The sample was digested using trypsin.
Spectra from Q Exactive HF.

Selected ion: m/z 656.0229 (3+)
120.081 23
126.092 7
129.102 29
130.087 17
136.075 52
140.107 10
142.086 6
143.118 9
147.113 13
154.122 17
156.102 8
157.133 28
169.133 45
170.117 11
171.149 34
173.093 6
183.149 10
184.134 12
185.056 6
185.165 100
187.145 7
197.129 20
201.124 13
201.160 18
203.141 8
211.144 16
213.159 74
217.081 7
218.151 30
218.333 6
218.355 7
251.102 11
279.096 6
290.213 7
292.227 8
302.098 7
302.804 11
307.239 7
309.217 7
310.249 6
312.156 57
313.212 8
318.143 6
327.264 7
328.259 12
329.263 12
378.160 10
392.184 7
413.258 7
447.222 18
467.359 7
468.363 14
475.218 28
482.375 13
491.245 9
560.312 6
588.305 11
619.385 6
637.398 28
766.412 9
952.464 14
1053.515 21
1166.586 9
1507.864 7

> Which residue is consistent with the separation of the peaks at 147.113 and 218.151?
Gap: 71.038 | Match: alanine (A) | Residue mass: 71.037

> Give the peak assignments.
- 147.113: y1 +K
- 218.151: y2 +A
- 491.245: y5 +SAD
- 766.412: y7 +KF
- 952.464: y9 +AD
- 1053.515: y10 +T
- 1166.586: y11 +I
- 213.159: b2 +IV
- 637.398: b6
- 129.102: y1-H2O
- 130.087: y1-NH3
- 201.124: y2-NH3
- 619.385: b6-H2O
- 185.165: a2
- 312.156: internal PVD
- 392.184: internal DYI
- 475.218: internal PVDY
- 588.305: internal PVDYI
- 120.081: immonium F
- 136.075: immonium Y

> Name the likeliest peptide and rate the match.
IVLPVDYITADKFSADAK, almost certain, 99%

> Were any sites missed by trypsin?
Number missed: 1, directly after K12.

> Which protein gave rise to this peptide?
Phosphoglycerate kinase (AFUA_1G10350, Q4WT69, Aspergillus fumigatus), residues 280 to 297; it is shared, with other genes numbering 1.

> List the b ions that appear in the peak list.
b2 and b6.